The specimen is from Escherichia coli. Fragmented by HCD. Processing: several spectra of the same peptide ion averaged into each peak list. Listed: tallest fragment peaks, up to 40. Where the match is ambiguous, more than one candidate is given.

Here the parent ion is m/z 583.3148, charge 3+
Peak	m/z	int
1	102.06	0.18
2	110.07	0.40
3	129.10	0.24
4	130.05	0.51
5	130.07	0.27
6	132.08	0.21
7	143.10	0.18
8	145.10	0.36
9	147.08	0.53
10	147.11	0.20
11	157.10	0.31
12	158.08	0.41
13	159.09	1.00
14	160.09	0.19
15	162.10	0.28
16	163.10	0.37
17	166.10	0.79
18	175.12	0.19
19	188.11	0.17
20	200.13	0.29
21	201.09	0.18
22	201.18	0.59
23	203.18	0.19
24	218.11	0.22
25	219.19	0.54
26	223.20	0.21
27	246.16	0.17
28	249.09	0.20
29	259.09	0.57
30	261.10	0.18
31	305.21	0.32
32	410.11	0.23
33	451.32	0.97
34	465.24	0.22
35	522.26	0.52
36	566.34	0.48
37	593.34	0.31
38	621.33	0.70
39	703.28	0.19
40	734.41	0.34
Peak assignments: y_1 +K[iTRAQ8plex] 451.32, y_2 +D 566.34, b_1 +[iTRAQ8plex]-C[Carbamidomethyl] 465.24, b_2 +G 522.26, b_3 +V 621.33, b_4 +I 734.41, a_3 593.34, immonium W 159.09, intact tag 305.21
Best match: [iTRAQ8plex]-C[Carbamidomethyl]GVIFDWDK[iTRAQ8plex] (confidence 0.99)
Chemical formula: C66[13C]14H122N18[15N]2O21S
Monoisotopic mass: 1746.9225 Da
Bond coverage: 6 of 8
Source protein: Inducible lysine decarboxylase (cadA, P0A9H3)
Protein's organism: Escherichia coli